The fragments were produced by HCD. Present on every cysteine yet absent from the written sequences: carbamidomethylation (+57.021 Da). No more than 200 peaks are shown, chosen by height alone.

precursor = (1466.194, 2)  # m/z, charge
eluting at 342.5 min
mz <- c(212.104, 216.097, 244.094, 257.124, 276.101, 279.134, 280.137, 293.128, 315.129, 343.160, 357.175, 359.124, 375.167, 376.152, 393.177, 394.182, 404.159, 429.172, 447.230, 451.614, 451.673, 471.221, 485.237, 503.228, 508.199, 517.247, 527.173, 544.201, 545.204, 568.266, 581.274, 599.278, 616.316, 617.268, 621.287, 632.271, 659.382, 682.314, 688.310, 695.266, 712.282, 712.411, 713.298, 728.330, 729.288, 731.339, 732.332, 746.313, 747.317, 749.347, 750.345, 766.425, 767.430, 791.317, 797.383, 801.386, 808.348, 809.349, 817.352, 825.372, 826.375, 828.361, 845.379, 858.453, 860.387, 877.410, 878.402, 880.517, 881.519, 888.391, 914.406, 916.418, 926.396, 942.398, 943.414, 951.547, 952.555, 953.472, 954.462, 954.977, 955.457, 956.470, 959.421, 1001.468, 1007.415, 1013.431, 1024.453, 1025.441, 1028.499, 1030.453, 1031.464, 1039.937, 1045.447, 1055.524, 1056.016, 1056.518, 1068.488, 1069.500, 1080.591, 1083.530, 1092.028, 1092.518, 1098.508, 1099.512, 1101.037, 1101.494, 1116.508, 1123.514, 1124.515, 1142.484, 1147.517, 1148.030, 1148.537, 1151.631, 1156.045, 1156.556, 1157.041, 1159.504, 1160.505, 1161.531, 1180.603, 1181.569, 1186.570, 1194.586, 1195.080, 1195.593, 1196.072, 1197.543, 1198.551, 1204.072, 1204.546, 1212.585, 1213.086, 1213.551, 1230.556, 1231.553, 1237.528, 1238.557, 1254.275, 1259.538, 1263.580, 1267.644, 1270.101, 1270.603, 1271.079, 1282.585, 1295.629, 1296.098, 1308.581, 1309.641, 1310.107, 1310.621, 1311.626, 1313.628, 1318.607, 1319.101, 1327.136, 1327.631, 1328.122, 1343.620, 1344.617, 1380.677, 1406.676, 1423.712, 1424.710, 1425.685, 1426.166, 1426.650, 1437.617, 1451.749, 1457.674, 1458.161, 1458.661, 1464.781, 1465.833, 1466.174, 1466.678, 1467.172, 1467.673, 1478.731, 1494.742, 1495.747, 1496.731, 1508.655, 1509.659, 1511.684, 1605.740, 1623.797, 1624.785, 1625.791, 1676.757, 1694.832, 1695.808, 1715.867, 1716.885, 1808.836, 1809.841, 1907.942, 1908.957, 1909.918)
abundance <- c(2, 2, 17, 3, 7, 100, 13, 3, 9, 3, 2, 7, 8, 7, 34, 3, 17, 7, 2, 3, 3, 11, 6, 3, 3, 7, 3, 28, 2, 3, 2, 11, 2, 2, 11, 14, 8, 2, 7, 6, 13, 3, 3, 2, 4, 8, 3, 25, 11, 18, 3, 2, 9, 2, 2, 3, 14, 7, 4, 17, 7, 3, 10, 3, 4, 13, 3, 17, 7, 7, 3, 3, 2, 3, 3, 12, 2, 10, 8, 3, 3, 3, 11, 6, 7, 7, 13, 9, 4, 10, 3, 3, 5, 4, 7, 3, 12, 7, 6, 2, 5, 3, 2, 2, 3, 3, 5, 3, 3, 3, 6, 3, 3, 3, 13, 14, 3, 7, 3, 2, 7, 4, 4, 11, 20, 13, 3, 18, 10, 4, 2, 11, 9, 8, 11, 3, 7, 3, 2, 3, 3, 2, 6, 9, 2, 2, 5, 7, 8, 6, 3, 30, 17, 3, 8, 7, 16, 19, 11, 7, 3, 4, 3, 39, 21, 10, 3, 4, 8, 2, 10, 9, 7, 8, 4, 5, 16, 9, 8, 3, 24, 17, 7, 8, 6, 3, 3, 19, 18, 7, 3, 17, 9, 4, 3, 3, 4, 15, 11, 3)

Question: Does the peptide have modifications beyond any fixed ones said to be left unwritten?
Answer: Yes, the following: oxidation on M19.

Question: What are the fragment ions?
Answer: y(2) at 279.134; y(3) at 393.177; y(4) at 508.199; y(5) at 621.287; y(6) at 749.347; y(7) at 877.410; y(8) at 1024.453; y(9) at 1123.514; y(10) at 1237.528; y(11) at 1308.581; y(12) at 1437.617; y(13) at 1508.655; y(21)^2 at 1194.586; b(2) at 244.094; b(3) at 315.129; b(4) at 429.172; b(5) at 544.201; b(7) at 712.282; b(8) at 825.372; b(9) at 953.472; b(10) at 1068.488; b(11) at 1197.543; b(12) at 1310.621; b(13) at 1423.712; b(14) at 1494.742; b(15) at 1623.797; b(16) at 1694.832; b(17) at 1808.836; b(18) at 1907.942; b(18)^2 at 954.462; b(20)^2 at 1092.028; b(21)^2 at 1156.045; b(22)^2 at 1212.585; b(23)^2 at 1270.101; b(24)^2 at 1327.136; y(3)-H2O at 375.167; y(3)-NH3 at 376.152; y(6)-H2O at 731.339; y(6)-NH3 at 732.332; y(7)-NH3 at 860.387; y(8)-NH3 at 1007.415; b(5)-NH3 at 527.173; b(7)-NH3 at 695.266; b(8)-NH3 at 808.348; b(13)-NH3 at 1406.676; b(21)-NH3^2 at 1147.517; b(22)-NH3^2 at 1204.072; b(24)-NH3^2 at 1318.607; a(2) at 216.097; a(8) at 797.383; prec-NH3^2 at 1457.674; int NP at 212.104; int QQ at 257.124; int M(+15.99)Q at 276.101; int LDN at 343.160; int QLD at 357.175; int M(+15.99)QQ at 404.159; int QLDN at 471.221; int QQLD at 485.237; int VM(+15.99)QQ at 503.228; int M(+15.99)QQL at 517.247; y(2) 13C at 280.137; y(3) 13C at 394.182; b(5) 13C at 545.204; y(6) 13C at 750.345; b(8)-NH3 13C at 809.349; b(8) 13C at 826.375; b(10) 13C at 1069.500; y(9) 13C at 1124.515; b(21)^2 13C at 1156.556; y(21)^2 13C at 1195.080; b(11) 13C at 1198.551; b(22)^2 13C at 1213.086; b(23)^2 13C at 1270.603; b(12) 13C at 1311.626; b(24)-NH3^2 13C at 1319.101; b(24)^2 13C at 1327.631; b(24)^2 13C2 at 1328.122; b(13) 13C at 1424.710; b(14) 13C at 1495.747; y(13) 13C at 1509.659; b(17) 13C at 1809.841; b(18) 13C at 1908.957

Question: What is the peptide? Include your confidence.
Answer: NEANDPALKDELLAEANVM(+15.99)QQLDNPY
ID confidence: secure
Could also be: nothing close